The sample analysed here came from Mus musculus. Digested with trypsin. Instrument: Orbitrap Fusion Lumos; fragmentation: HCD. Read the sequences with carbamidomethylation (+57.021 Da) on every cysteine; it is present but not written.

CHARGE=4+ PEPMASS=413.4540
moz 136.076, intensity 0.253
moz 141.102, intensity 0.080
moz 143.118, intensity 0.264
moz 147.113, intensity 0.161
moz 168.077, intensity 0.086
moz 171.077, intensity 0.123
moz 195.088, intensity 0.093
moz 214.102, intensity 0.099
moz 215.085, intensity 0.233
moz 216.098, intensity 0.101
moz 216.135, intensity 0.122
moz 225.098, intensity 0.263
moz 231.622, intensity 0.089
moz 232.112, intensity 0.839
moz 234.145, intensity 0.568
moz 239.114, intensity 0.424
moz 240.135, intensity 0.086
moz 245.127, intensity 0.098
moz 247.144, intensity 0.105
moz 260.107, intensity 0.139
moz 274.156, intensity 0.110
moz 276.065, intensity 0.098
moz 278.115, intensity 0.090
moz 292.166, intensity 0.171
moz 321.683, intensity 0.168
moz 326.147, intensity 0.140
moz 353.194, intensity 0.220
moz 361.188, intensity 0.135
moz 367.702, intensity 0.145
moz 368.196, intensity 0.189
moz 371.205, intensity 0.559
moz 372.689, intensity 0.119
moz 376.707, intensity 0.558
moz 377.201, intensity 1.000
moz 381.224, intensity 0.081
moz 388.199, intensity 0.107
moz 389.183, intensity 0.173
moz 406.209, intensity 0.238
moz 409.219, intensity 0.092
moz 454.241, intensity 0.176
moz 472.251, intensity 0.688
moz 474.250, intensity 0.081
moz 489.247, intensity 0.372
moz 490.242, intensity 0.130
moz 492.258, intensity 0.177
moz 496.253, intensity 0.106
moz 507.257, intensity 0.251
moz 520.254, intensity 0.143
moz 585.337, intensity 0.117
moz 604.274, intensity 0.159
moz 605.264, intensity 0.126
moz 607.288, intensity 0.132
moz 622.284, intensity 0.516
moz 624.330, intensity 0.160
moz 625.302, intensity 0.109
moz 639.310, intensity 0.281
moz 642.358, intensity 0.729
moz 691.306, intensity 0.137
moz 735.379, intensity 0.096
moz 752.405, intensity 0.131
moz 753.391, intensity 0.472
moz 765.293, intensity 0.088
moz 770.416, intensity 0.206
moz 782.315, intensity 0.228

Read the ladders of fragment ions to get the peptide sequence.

The precursor ion (m/z 413.4540, charge 4+) has a neutral mass of 1649.787 Da.

The y ions, taken from the C-terminus, build up from water plus a proton (19.018):
y1 147.113: +128.095 = K
y2 234.145: +87.032 = S
y3 371.205: +137.060 = H
y4 472.251: +101.046 = T
y5 585.337: +113.086 = L/I
y6 642.358: +57.021 = G
y7 770.416: +128.058 = Q
Intact peptide (MH+) less the final y ion: 880.38 = unidentified residues

b fragments, read from the N-terminus, starting with one proton (1.007):
b2 292.166: +291.159 = a gap, perhaps K + Y
b3 406.209: +114.043 = N
b4 507.257: +101.048 = T
b5 622.284: +115.027 = D
b6 782.315: +160.031 = C(+57.02)

The complement of y 770.416 lies 99.07 from b 782.315: V

That gives (291.159 Da)NTDCVQGLTHSK; these steps do not settle the rest. Any L could be I.

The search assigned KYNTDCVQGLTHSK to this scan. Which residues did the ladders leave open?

- KY: calculated 291.158, observed 291.159
Its calculated mass is 1649.783 Da, and the precursor gives 1649.787.

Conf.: 0.99
Labelled peaks:
| m/z | ion |
|---|---|
| 136.076 | Imm-Y |
| 147.113 | y1+ |
| 216.098 | int NT |
| 216.135 | y2-H2O+ |
| 225.098 | int HS |
| 232.112 | int CV-CO |
| 234.145 | y2+ |
| 239.114 | int TH |
| 245.127 | b4-H2O++ |
| 260.107 | int CV |
| 274.156 | b2-H2O+ |
| 276.065 | int DC |
| 278.115 | int YN |
| 292.166 | b2+ |
| 321.683 | y6++ |
| 326.147 | int THS |
| 353.194 | y3-H2O+ |
| 371.205 | y3+ |
| 376.707 | y7-H2O++ |
| 377.201 | y7-NH3++ |
| 388.199 | b3-H2O+ |
| 389.183 | b3-NH3+ |
| 406.209 | b3+ |
| 409.219 | int GLTH |
| 454.241 | y4-H2O+ |
| 472.251 | y4+ |
| 489.247 | b4-H2O+ |
| 507.257 | b4+ |
| 585.337 | y5+ |
| 604.274 | b5-H2O+ |
| 622.284 | b5+ |
| 642.358 | y6+ |
| 752.405 | y7-H2O+ |
| 753.391 | y7-NH3+ |
| 765.293 | b6-NH3+ |
| 770.416 | y7+ |
| 782.315 | b6+ |